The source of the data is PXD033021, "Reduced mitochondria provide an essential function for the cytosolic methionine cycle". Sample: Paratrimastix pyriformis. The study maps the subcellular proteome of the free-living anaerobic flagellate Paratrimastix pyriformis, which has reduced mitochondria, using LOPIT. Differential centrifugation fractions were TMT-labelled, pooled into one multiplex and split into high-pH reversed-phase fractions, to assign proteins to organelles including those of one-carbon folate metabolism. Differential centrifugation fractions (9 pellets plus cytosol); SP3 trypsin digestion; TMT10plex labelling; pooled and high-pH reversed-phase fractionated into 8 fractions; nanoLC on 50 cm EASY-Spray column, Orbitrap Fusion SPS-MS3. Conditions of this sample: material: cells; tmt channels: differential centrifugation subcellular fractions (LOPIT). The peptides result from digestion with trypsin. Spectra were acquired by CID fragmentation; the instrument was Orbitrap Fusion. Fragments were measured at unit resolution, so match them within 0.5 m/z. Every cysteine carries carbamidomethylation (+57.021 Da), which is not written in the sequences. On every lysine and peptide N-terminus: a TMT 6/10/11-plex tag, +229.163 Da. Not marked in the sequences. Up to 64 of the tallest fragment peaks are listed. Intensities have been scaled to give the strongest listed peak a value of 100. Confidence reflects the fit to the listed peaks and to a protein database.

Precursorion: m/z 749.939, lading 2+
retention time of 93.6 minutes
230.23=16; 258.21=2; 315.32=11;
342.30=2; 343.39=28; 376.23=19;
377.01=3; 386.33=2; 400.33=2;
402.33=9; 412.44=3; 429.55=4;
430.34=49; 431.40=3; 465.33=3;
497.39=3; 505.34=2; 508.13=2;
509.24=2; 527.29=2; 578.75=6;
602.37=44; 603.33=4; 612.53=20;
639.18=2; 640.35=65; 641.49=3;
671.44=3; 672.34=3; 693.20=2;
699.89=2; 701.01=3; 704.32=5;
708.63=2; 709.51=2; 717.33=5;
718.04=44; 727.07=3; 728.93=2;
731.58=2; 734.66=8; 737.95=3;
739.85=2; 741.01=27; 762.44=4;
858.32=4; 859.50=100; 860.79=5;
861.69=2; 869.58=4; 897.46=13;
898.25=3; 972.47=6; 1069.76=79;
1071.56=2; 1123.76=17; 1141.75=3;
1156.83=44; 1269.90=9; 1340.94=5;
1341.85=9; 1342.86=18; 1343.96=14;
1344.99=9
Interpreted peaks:
859.50 y5
1069.76 y7
640.35 b4
430.34 b2
602.37 y3
1156.83 y8
343.39 b1
741.01 parent-H2O++
612.53 a4
376.23 y1
1123.76 b8
897.46 b6
315.32 a1
402.33 a2
972.47 y6
762.44 y4
869.58 a6
603.33 y3 isotope
641.49 b4 isotope
412.44 b2-H2O
431.40 b2 isotope
505.34 y2
509.24 b3-H2O
527.29 b3
Match: LSPLPCPEK
Probability: 0.99
Runners-up: none in contention
Chemical formula: C62[13C]8H117N13[15N]2O18S
Share of listed intensity explained: 72%
Backbone bonds with an ion: 8 of 8
Measured neutral mass: 1497.863 Da